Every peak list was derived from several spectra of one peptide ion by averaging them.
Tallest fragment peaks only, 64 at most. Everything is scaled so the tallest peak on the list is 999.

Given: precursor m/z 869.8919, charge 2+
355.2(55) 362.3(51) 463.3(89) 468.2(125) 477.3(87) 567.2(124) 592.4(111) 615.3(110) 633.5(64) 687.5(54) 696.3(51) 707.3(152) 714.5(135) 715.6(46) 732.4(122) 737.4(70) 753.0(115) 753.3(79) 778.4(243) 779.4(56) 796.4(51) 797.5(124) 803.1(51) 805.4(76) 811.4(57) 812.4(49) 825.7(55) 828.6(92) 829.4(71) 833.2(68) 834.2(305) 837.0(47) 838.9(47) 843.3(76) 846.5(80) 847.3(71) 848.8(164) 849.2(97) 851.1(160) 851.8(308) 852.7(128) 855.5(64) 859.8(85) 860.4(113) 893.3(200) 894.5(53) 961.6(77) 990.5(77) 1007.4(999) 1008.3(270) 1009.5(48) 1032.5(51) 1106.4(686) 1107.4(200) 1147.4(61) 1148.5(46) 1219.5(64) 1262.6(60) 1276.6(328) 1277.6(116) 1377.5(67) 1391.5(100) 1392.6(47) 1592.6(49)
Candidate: FSLDGLVNDADDDSQK
Confidence in the match: very strong
Could also be: none in contention
Formula: C72H111N19O31
Calculated monoisotopic mass: 1737.7693 Da
Backbone bonds with an ion: 14 of 15
Protein match: Ribosomal RNA-processing protein 14-N (rrp14n, O14279)
Fragment ions: 1007.4: y_9; 1106.4: y_10; 1276.6: y_12; 1008.3: y_9 13C; 778.4: y_7; 1107.4: y_10 13C; 893.3: y_8; 707.3: y_6; 714.5: b_7-18; 732.4: b_7; 1277.6: y_12 13C; 753.0: y_14^2+; 592.4: y_5; 615.3: b_6-18; 1391.5: y_13; 828.6: b_8-18; 463.3: b_4; 477.3: y_4; 846.5: b_8; 961.6: b_9; 990.5: y_9-17; 1377.5: b_13; 1219.5: y_11; 633.5: b_6; 1147.4: b_11; 1262.6: b_12; 779.4: y_7 13C; 796.4: y_15^2+; 362.3: y_3; 696.3: y_13^2+; 1032.5: b_10; 1592.6: b_15; 1392.6: y_13 13C; 715.6: b_7-18 13C; 1148.5: b_11 13C

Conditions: The analysed material came from Schizosaccharomyces pombe. Fragmentation mode: CID. Fragment m/z values are accurate only to about 0.5.